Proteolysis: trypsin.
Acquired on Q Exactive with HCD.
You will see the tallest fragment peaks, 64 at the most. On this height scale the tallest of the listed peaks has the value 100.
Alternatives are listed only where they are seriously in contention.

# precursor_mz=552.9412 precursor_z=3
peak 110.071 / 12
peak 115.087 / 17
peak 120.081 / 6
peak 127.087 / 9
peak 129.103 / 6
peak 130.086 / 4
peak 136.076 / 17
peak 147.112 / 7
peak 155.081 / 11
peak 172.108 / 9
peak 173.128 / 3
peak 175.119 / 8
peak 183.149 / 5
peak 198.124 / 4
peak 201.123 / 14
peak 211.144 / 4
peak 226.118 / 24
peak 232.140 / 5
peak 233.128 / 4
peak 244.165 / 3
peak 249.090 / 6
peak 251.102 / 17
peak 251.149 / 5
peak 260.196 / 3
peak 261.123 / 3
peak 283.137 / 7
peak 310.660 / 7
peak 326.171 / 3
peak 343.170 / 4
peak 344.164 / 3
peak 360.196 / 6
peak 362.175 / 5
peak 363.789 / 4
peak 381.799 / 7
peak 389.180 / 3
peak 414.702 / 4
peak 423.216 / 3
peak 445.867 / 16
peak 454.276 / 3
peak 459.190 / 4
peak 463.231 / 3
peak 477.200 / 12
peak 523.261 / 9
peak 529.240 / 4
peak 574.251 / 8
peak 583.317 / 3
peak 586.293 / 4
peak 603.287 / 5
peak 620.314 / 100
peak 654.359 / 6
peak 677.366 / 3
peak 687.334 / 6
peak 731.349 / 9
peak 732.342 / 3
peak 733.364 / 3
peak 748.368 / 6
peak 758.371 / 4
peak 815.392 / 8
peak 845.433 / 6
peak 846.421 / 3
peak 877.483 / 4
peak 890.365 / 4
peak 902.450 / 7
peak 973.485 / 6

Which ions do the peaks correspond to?
* 147.112 = y(1)+ +K
* 260.196 = y(2)+ +L
* 454.276 = y(4)+ +GH
* 583.317 = y(5)+ +E
* 654.359 = y(6)+ +A
* 529.240 = b(4)+
* 890.365 = b(7)+ +VM(+15.99)D
* 129.103 = y(1)-H2O+
* 130.086 = y(1)-NH3+
* 251.102 = a(2)+
* 110.071 = immonium H
* 136.076 = immonium Y

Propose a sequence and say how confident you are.
DYIHVM(+15.99)DLAEGHLK (prob. 99%)

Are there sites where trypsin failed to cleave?
None.